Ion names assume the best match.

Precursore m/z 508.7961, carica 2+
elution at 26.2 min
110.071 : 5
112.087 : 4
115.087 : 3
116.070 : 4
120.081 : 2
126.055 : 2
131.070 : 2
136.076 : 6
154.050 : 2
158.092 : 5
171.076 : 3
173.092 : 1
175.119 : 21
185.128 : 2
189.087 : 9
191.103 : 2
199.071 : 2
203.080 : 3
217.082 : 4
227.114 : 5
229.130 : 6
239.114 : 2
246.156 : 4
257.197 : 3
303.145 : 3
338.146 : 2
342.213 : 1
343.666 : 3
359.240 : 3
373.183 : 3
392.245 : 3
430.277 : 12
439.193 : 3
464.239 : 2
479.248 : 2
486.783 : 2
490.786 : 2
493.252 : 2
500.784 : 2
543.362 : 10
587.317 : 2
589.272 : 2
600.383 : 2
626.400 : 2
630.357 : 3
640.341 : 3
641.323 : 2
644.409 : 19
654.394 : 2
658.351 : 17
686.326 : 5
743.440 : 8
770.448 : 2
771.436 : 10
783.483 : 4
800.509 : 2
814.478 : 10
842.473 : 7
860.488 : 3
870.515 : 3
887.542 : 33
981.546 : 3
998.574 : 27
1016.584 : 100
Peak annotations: y1 +R at 175.12, y2 +A at 246.16, y3 +I at 359.24, y4 +A at 430.28, y5 +L at 543.36, y6 +T at 644.41, y7 +R at 800.51, y8 +S at 887.54, b2 +ES at 217.08, b3 +R at 373.18, b5 +TL at 587.32, b6 +A at 658.35, b7 +I at 771.44, b8 +A at 842.47, y1-NH3 at 158.09, y2-NH3 at 229.13, y3-NH3 at 342.21, y6-H2O at 626.40, y7-NH3 at 783.48, y7-NH3^2+ at 392.25, y8-NH3 at 870.52, b2-H2O at 199.07, b6-H2O at 640.34, b6-NH3 at 641.32, a2 at 189.09, a6 at 630.36, a7 at 743.44, a8 at 814.48, p at 1016.58, int. LA at 185.13, imm(R-NH3) at 112.09
Proposed sequence: ESRTLAIAR
Certainty: high, 99%
Modifications: none
Elemental formula: C42H77N15O14
Theoretical neutral mass: 1015.5774 Da
Precursor error: +0.2 ppm
Explained intensity: 74%
Species: Homo sapiens
Order taken from the database: none

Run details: Organism(s): Homo sapiens. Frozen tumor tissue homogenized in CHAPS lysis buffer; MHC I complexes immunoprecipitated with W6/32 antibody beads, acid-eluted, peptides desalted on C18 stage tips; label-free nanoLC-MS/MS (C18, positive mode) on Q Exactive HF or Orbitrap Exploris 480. Sample details: material: lung tumor tissue; clinical group: non-small cell lung carcinoma; extract: MHC class I immunoprecipitation (W6/32), eluted peptides. Was there a digestion step? No, the peptides were measured without protease treatment.